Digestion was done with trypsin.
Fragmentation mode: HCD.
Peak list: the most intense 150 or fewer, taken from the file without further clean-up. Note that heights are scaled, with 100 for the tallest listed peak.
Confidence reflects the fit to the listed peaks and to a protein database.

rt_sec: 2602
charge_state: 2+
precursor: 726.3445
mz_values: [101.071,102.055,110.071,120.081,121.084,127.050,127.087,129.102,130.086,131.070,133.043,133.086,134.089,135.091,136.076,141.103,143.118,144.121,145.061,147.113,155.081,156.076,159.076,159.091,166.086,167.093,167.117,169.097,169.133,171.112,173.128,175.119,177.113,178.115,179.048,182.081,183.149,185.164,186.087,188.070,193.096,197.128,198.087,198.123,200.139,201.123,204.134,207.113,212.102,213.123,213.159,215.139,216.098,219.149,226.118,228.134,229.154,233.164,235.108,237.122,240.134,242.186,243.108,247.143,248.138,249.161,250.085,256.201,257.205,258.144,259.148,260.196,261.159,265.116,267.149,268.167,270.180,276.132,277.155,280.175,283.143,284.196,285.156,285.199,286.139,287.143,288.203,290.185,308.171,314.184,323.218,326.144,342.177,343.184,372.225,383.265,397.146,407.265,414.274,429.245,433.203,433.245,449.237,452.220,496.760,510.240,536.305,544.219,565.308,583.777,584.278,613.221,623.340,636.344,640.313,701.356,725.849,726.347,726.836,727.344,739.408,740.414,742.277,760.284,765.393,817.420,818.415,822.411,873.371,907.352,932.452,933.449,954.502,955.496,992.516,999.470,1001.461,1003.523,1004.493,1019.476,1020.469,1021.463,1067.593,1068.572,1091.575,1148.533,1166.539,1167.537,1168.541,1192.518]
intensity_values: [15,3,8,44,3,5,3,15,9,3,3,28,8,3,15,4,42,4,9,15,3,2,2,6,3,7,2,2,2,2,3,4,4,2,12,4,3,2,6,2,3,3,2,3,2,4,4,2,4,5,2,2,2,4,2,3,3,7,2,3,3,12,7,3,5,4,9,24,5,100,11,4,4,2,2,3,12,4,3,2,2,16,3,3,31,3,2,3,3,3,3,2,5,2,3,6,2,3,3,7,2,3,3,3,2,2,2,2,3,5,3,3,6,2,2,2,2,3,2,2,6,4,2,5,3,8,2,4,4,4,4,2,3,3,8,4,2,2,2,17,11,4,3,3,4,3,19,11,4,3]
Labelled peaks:
ion	m/z
y(1) +K	147.11
y(2) +L	260.20
y(3) +F	407.27
y(4) +E	536.31
y(5) +S	623.34
y(7) +GH	817.42
y(8) +D	932.45
y(9) +S	1019.48
y(9)^2	510.24
y(10) +F	1166.54
y(10)^2	583.78
y(11)^2 +L	640.31
b(2) +(+57.02)-DL	286.14
b(3) +F	433.20
y(1)-H2O	129.10
y(1)-NH3	130.09
y(2)-H2O	242.19
y(9)-H2O	1001.46
y(10)-H2O	1148.53
a(1)	145.06
a(2)	258.14
parent^2	726.35
internal SDGH	397.15
immonium E	102.06
immonium H	110.07
immonium F	120.08
immonium F isotope	121.08
a(2) isotope	259.15
b(2) isotope	287.14
y(10)^2 isotope	584.28
y(8) isotope	933.45
y(10) isotope	1167.54
y(10) 2nd isotope	1168.54
Assignment: (+57.02)-DLFSDGHSEFLK
Match probability: 80%
Could also be: D(+57.02)LFSDGHSEFLK (prob. 10%)
Positional isomers that this scan does not fully resolve.
Precursor neutral mass: 1450.674 Da